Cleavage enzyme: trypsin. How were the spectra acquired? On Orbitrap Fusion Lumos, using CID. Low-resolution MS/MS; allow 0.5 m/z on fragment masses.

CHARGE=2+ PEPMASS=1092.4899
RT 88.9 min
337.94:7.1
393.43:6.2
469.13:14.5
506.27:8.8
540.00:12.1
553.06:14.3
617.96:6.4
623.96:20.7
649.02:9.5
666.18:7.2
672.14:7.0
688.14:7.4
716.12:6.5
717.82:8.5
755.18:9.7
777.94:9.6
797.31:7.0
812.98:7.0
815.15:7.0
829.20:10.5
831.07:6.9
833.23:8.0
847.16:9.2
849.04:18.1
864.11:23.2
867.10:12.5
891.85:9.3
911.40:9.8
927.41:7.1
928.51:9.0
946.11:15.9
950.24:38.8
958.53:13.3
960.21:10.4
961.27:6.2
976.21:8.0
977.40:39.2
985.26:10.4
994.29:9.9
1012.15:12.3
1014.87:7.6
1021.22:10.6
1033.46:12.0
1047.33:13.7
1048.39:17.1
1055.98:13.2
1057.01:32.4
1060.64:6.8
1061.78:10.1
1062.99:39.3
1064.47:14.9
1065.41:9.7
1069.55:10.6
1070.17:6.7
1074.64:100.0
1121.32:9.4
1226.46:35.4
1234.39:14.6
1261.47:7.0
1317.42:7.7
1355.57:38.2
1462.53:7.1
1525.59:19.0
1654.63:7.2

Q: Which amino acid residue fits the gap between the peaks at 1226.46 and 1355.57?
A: Gap 129.11: glutamate (E), residue mass 129.04.

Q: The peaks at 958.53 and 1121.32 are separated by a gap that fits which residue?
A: The interval measures 162.79 and matches tyrosine (Y), residue mass 163.06.

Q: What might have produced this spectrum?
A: VDISDEGIEYLTAEEEEDK - 99%

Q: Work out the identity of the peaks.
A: 649.02 y5, 688.14 a7, 716.12 b7, 829.20 b8, 831.07 y7-H2O, 849.04 y7, 950.24 y8, 958.53 b9, 985.26 y17 2+, 1062.99 y9, 1121.32 b10, 1226.46 y10, 1234.39 b11, 1317.42 b12-H2O, 1355.57 y11, 1525.59 y13, 1654.63 y14

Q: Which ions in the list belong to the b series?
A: b7, b8, b9, b10 and b11.

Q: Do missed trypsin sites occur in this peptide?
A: None were missed.

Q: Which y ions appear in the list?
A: y5, y7, y8, y9, y10, y11, y13, y14 and y17.